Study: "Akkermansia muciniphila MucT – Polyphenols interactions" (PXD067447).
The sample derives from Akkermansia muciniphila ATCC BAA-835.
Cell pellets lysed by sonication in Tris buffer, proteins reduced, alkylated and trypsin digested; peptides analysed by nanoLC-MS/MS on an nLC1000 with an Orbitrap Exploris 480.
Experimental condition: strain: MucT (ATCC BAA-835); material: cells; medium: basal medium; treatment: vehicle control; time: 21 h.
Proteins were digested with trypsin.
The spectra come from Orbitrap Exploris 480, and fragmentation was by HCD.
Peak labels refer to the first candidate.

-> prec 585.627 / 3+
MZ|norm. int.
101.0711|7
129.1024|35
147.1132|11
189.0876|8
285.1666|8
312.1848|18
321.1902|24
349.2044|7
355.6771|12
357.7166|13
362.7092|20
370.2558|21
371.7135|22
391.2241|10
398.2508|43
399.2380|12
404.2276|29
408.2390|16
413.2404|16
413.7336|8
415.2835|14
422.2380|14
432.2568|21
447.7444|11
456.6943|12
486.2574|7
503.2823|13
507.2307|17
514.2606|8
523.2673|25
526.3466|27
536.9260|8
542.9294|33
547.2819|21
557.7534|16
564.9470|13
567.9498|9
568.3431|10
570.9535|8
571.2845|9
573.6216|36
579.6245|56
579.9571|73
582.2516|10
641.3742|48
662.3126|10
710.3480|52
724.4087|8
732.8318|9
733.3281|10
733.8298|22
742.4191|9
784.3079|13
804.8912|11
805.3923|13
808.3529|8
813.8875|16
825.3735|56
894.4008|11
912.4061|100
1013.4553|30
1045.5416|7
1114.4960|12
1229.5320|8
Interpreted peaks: immonium Q (101.0711) | y1-18 (129.1024) | y1 (147.1132) | internal TS (189.0876) | b2 (285.1666) | b5-18^2 (312.1848) | b5^2 (321.1902) | y5^2 (355.6771) | b6-18^2 (362.7092) | a3 (370.2558) | b6^2 (371.7135) | b3 (398.2508) | b7^2 (422.2380) | y3 (432.2568) | y8^2 (507.2307) | b9-18^2 (514.2606) | b9^2 (523.2673) | b4 (526.3466) | y4 (547.2819) | y9^2 (557.7534) | precursor-18^3 (579.6245) | precursor-17^3 (579.9571) | b5 (641.3742) | b11^2 (662.3126) | y5 (710.3480) | b6-18 (724.4087) | b6 (742.4191) | b13^2 (804.8912) | b13^2 iso1 (805.3923) | y6-17 (808.3529) | y6 (825.3735) | y7-18 (894.4008) | y7 (912.4061) | y8 (1013.4553) | y9 (1114.4960) | y10 (1229.5320)
Best candidate: RQIKDTTSDYDREK (prob. 99%)
Chemical formula: C72H119N23O28
Calculated monoisotopic mass: 1753.8595 Da
Intensity explained: 70%
Bonds covered: 11 of 13
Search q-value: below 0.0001
Precursor neutral mass: 1753.859 Da